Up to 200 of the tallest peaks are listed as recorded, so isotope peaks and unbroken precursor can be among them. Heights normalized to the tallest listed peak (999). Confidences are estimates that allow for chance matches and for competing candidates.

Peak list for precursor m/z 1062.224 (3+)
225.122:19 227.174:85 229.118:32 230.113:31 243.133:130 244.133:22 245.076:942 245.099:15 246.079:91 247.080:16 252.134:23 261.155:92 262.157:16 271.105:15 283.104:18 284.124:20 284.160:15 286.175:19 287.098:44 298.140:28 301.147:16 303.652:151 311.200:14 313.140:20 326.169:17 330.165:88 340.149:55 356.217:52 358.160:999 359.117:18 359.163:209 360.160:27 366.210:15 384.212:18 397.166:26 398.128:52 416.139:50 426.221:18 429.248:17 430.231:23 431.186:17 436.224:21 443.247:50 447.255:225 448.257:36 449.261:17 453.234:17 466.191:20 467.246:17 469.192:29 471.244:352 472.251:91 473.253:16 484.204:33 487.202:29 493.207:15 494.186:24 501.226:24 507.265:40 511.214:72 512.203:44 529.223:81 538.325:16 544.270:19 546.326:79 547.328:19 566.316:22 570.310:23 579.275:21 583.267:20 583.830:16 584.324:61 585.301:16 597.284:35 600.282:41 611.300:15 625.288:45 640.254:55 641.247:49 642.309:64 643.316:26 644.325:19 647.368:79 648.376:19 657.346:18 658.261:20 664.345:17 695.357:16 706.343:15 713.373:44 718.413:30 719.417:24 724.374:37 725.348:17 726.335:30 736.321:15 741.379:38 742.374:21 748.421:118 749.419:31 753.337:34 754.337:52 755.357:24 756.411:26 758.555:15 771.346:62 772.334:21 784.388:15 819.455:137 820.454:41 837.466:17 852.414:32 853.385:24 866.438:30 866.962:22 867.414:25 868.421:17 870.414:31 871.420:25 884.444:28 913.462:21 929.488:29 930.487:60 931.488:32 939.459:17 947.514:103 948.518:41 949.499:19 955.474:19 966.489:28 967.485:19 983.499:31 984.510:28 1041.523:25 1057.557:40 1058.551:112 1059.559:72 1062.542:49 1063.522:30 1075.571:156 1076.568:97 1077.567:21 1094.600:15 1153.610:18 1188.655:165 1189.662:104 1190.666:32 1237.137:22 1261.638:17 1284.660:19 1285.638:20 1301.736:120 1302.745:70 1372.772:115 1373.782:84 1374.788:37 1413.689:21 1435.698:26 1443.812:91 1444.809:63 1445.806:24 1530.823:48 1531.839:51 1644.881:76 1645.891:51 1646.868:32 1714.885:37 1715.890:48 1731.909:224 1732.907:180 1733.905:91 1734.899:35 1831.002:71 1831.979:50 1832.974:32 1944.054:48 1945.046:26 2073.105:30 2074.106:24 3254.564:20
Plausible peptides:
1. DELILEGNDIELVSNSAALIQQATTVK[Carboxymethyl]NK | 0.75
Measured neutral mass: 3183.650 Da
Explained peaks: 261.155 -> y2, 447.255 -> y3, 546.326 -> y4, 647.368 -> y5, 748.421 -> y6, 819.455 -> y7, 947.514 -> y8, 1075.571 -> y9, 1188.655 -> y10, 1301.736 -> y11, 1372.772 -> y12, 1443.812 -> y13, 1530.823 -> y14, 1644.881 -> y15, 1731.909 -> y16, 1831.002 -> y17, 1944.054 -> y18, 2073.105 -> y19, 245.076 -> b2, 358.160 -> b3, 471.244 -> b4, 584.324 -> b5, 713.373 -> b6, 884.444 -> b8, 244.133 -> y2-NH3, 430.231 -> y3-NH3, 929.488 -> y8-H2O, 930.487 -> y8-NH3, 1057.557 -> y9-H2O, 1058.551 -> y9-NH3, 1714.885 -> y16-NH3, 340.149 -> b3-H2O, 453.234 -> b4-H2O, 566.316 -> b5-H2O, 695.357 -> b6-H2O, 866.438 -> b8-H2O, 867.414 -> b8-NH3, 330.165 -> a3, 443.247 -> a4, 225.122 -> internal EL-H2O, 227.174 -> internal LI, 229.118 -> internal DI, 230.113 -> internal SAA, 243.133 -> internal EL, 286.175 -> internal VK[Carboxymethyl], 287.098 -> internal GND, 301.147 -> internal K[Carboxymethyl]N, 356.217 -> internal ELI, 416.139 -> internal EGND, 246.079 -> b2 iso1, 247.080 -> b2 iso2, 262.157 -> y2 iso1, 359.163 -> b3 iso1, 448.257 -> y3 iso1, 449.261 -> y3 iso2, 472.251 -> b4 iso1, 473.253 -> b4 iso2, 547.328 -> y4 iso1, 648.376 -> y5 iso1, 749.419 -> y6 iso1, 820.454 -> y7 iso1, 868.421 -> b8-NH3 iso1, 931.488 -> y8-NH3 iso1, 948.518 -> y8 iso1, 1059.559 -> y9-NH3 iso1, 1076.568 -> y9 iso1, 1077.567 -> y9 iso2, 1189.662 -> y10 iso1, 1190.666 -> y10 iso2, 1302.745 -> y11 iso1, 1373.782 -> y12 iso1, 1374.788 -> y12 iso2, 1444.809 -> y13 iso1, 1445.806 -> y13 iso2, 1531.839 -> y14 iso1, 1645.891 -> y15 iso1, 1715.890 -> y16-NH3 iso1, 1732.907 -> y16 iso1, 1733.905 -> y16 iso2, 1734.899 -> y16 iso3, 1945.046 -> y18 iso1, 2074.106 -> y19 iso1

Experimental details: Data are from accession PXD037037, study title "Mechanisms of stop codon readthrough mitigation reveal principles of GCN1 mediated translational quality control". Species in the dataset: Caenorhabditis elegans and Homo sapiens. Proteins were cut into peptides with trypsin. The fragmentation method was HCD, and the measurements were made on Q Exactive HF.